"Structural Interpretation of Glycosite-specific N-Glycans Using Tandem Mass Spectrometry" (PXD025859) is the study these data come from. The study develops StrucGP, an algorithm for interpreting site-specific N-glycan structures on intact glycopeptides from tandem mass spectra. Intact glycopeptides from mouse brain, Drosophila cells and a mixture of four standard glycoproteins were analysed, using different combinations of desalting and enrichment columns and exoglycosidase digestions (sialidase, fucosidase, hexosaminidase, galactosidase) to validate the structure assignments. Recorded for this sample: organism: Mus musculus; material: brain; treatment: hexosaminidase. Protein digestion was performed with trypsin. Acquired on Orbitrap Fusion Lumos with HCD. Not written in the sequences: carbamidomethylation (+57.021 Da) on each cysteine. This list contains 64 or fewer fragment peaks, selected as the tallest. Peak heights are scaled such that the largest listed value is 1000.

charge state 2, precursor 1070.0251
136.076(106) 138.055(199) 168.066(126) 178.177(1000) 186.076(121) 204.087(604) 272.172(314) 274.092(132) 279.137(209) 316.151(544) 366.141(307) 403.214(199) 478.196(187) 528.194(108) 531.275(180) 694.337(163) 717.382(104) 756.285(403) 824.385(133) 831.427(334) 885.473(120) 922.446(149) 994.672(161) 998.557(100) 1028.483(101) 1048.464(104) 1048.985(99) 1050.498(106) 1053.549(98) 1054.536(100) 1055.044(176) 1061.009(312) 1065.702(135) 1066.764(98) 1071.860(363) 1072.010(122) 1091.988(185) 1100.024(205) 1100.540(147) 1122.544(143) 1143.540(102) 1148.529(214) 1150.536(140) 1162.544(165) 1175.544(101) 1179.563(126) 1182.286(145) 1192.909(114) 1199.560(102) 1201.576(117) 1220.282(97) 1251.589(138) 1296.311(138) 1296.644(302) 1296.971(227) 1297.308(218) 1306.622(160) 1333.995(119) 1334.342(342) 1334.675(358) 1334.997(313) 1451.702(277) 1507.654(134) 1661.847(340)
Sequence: QDSFPISLEQAVTDAAMTSK, probability 90%
Elemental formula: C91H147N23O34S; Calculated mass: 2138.0201 Da; Precursor mass error: +7.2 ppm; Explained intensity: 15%; Cleavages seen: 5 of 19; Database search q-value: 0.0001; Taxon: Mus musculus; Observed mass: 2138.036 Da; Order not shown by the fragments: Q1-F4, P5-I6, S7-L8, Q10-V12, T13-K20
Fragment annotation: b4 at 478.196, y8 at 824.385, y16++ at 831.427, p-H2O++ at 1061.009, y11 at 1122.544, b11-NH3 at 1199.560, y12 at 1251.589, y14 at 1451.702, y16 at 1661.847